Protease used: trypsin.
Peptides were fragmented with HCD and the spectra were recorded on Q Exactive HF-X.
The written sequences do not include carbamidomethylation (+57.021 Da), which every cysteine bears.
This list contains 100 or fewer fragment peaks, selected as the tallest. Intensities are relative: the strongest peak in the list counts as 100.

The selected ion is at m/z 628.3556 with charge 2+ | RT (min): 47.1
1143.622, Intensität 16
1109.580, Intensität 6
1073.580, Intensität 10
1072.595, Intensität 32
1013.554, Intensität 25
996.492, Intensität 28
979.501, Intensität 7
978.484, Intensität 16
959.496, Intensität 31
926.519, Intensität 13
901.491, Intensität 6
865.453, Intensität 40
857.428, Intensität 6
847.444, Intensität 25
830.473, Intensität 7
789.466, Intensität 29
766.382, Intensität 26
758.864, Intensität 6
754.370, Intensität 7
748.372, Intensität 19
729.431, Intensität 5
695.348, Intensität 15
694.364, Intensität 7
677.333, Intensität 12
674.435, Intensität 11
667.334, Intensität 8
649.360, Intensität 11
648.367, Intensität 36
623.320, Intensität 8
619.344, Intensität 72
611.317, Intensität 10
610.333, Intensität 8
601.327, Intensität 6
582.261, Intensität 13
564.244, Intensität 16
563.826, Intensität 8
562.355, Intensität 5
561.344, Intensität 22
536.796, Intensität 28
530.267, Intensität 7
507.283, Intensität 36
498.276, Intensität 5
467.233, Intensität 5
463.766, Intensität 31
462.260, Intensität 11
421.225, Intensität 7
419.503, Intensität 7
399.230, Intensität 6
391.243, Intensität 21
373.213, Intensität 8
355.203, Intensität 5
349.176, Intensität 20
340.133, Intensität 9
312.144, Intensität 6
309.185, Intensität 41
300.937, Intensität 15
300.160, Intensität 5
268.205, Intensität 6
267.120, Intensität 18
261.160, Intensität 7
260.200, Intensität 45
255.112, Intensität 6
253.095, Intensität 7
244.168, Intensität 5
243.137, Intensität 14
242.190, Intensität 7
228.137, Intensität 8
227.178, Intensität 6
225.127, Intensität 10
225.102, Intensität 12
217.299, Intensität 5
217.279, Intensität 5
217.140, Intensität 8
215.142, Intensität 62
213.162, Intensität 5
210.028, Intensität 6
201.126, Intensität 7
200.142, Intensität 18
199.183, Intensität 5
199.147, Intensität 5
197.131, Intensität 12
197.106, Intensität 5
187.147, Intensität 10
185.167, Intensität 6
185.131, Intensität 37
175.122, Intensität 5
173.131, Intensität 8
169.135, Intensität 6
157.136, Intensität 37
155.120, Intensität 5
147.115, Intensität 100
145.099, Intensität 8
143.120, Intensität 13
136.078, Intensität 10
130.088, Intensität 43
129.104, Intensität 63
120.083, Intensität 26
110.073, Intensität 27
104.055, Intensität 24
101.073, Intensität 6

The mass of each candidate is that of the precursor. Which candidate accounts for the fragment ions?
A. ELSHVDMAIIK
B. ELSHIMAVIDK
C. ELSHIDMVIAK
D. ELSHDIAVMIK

Select D (ELSHDIAVMIK). In terms of matched b and y ions, the counts are 12 for A, 10 for B, 12 for C and 19 for D.

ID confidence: probable
Annotation: 104.055 = immonium M | 110.073 = immonium H | 129.104 = y1-H2O+ | 130.088 = y1-NH3+ | 147.115 = y1+ | 157.136 = int IA-CO | 173.131 = int LS-CO | 185.131 = int IA | 197.106 = int SH-CO | 201.126 = int LS | 215.142 = a2+ | 225.102 = int SH | 225.127 = b2-H2O+ | 242.190 = y2-H2O+ | 243.137 = b2+ | 253.095 = int HD | 260.200 = y2+ | 300.160 = int DIA | 391.243 = y3+ | 399.230 = int DIAV | 463.766 = y8++ | 467.233 = b4+ | 498.276 = y9-H2O++ | 507.283 = y9++ | 561.344 = y5+ | 563.826 = y10++ | 564.244 = b5-H2O+ | 582.261 = b5+ | 619.344 = parent-H2O++ | 674.435 = y6+ | 677.333 = b6-H2O+ | 695.348 = b6+ | 748.372 = b7-H2O+ | 766.382 = b7+ | 789.466 = y7+ | 847.444 = b8-H2O+ | 865.453 = b8+ | 926.519 = y8+ | 978.484 = b9-H2O+ | 996.492 = b9+ | 1013.554 = y9+ | 1109.580 = b10+